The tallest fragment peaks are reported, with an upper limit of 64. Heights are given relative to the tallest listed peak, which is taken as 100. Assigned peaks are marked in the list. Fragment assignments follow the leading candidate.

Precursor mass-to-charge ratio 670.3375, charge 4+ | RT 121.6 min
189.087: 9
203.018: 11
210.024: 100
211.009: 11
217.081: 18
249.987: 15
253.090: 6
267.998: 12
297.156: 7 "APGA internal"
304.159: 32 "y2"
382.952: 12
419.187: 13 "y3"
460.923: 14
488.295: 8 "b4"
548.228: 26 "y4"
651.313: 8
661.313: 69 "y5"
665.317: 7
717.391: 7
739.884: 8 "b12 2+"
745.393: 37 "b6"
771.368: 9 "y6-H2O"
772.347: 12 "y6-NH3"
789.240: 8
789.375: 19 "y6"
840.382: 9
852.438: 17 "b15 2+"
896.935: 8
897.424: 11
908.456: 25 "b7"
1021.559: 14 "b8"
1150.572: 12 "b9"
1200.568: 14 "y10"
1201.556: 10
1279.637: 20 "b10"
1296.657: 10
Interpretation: ARIFQEYIEEKAPGAWQLEDER
Confidence: 99%
Mods: none; Precursor mass error: +2.7 ppm; Intensity explained: 54%; Bond coverage: 13 of 21; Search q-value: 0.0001; Measured neutral mass: 2677.321 Da; Order not shown by the fragments: A1-F4, Q5-E6, K11-A12, P13-A15, E21-R22

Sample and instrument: Organisms in this study: Leishmania tarentolae and Trypanosoma cruzi cruzi. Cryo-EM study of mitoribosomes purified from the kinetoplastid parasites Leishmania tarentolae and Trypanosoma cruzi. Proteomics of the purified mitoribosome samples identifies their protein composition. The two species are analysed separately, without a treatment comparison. Digest: trypsin. Data acquired on Q Exactive.